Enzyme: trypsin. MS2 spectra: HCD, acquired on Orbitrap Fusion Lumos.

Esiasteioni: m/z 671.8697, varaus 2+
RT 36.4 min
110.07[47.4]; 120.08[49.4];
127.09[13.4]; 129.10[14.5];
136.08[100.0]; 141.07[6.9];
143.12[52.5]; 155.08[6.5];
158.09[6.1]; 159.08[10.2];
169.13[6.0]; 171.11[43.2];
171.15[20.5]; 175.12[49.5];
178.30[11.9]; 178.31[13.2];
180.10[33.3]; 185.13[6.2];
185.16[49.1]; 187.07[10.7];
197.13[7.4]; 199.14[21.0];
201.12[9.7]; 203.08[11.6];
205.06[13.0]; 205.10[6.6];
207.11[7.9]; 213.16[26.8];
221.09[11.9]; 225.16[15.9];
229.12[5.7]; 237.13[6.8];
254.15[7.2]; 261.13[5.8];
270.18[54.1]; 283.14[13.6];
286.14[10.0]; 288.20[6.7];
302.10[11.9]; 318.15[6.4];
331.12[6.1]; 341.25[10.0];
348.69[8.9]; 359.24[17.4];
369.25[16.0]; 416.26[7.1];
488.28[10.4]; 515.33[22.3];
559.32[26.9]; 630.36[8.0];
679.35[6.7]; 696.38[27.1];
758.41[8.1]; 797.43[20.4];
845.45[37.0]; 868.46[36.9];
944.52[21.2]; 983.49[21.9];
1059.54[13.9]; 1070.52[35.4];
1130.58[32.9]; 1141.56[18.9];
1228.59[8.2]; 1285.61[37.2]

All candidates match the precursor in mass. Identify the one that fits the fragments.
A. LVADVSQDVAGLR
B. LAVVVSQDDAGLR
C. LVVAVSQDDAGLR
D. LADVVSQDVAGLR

A
Matches (b and y ions) = 11 for A, 5 for B, 5 for C and 9 for D.

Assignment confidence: high, 99%
Annotated peaks:
y1	175.12
a2	185.16
y8	845.45
y11	1130.58
b2	213.16
y5	515.33
y9	944.52
y10	1059.54
int(VAD)	286.14
y7	758.41
y6	630.36
y4	416.26
y2	288.20
y1-NH3	158.09
int(SQD)	331.12
Probably mixed in: GLVVVLM(ox)GSASDATHAEAIR (3+, m/z 671.69): b2 171.11, b3 270.18, y3 359.24, b4 369.25, y4 488.28, y5 559.32, y6 696.38, y7 797.43, y8 868.46, y9 983.49, y10 1070.52, y11 1141.56, y12 1228.59, y13 1285.61